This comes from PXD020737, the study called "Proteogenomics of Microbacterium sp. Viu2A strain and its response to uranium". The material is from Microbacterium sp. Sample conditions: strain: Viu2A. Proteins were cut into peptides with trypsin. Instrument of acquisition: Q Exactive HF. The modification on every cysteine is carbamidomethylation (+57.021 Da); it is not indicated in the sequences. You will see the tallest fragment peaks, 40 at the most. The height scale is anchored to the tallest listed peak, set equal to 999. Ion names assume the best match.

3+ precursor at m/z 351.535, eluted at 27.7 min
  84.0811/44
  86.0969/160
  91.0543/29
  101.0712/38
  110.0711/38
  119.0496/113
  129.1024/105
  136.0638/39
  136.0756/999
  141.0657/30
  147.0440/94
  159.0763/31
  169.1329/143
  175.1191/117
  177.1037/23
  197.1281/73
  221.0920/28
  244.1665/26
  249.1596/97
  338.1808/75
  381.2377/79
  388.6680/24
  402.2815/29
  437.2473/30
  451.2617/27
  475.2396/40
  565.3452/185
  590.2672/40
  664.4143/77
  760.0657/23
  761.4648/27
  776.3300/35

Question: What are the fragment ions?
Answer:
* 136.0756 = imm. Y
* 565.3452 = y4
* 169.1329 = internal PV-CO
* 129.1024 = y1-H2O
* 381.2377 = y6++
* 664.4143 = y5
* 197.1281 = internal PV
* 84.0811 = imm. K-NH3
* 402.2815 = y3
* 221.0920 = b2
* 761.4648 = y6

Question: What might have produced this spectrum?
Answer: YGAPVYVRK (confidence 0.99)

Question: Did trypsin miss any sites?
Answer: The missed-cleavage count is 1, with no cut after R8.